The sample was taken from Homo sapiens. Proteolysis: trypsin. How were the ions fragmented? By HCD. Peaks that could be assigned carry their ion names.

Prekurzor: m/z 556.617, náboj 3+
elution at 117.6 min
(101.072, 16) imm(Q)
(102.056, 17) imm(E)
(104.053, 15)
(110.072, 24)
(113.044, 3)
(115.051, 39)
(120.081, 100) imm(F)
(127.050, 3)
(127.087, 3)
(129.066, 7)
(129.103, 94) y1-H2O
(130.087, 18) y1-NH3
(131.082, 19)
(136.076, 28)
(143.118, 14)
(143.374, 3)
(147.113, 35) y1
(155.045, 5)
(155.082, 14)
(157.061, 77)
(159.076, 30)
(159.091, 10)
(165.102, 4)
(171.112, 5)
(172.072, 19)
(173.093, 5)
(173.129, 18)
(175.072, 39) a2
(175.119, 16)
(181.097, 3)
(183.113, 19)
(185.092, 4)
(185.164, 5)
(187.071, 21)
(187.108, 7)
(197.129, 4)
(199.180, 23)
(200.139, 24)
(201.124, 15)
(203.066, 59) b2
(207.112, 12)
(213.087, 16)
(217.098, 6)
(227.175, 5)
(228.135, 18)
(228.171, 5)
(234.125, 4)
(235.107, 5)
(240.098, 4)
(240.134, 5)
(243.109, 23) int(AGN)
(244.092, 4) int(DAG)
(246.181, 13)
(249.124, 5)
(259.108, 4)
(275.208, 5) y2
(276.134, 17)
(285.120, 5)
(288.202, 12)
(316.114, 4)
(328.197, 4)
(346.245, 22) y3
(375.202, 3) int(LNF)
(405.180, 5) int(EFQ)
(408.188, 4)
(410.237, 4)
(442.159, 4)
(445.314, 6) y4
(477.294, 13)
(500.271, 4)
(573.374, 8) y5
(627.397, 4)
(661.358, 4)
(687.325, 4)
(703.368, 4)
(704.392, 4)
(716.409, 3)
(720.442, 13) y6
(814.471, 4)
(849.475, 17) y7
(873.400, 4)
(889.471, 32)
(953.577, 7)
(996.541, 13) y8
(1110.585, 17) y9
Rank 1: SDAGNLNFEFQVAKK
Conf.: confident, 99%
Also possible: none close
Modifications: none | Bond coverage: 10 of 14 | Protein's organism: Homo sapiens | Measured neutral mass: 1666.829 Da